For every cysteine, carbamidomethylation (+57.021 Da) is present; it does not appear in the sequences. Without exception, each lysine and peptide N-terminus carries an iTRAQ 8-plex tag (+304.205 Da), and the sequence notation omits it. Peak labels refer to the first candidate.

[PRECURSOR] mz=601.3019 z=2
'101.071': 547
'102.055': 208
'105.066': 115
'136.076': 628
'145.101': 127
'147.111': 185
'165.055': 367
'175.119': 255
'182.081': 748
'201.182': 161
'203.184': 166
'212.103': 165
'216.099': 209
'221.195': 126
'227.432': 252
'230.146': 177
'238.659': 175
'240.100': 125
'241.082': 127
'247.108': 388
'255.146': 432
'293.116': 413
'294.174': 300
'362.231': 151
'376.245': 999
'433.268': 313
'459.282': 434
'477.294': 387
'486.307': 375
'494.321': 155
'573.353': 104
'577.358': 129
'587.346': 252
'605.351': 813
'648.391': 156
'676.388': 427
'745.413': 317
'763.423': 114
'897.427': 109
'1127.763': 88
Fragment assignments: y(1) +Y (182.081); b(1) +A (376.245); b(2) +T (477.294); b(3) +Q (605.351); b(4) +A (676.388); b(5) +S (763.423); y(2)-H2O (293.116); b(2)-H2O (459.282); b(3)-H2O (587.346); b(5)-H2O (745.413); a(3) (577.358); a(4) (648.391); immonium Q (101.071); immonium E (102.055); immonium Y (136.076)
Leading candidate: ATQASQEY
Chance of being right: 98%
Close rivals: none close
Elemental formula: C44[13C]7H80N13[15N]O19; Calculated monoisotopic mass: 1200.5929 Da; Precursor error: -3.1 ppm; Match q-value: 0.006; Protein: Histone H2A (H2AX, A0A452ECD2); Location: 136-143; Species: Capra hircus; Precursor neutral mass: 1200.589 Da; Residues the ladder does not order: Q6-E7

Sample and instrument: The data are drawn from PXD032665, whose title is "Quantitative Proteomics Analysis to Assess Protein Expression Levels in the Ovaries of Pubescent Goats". Material from Capra hircus was analysed. The sample was digested using trypsin. The measurements were made on Q Exactive HF.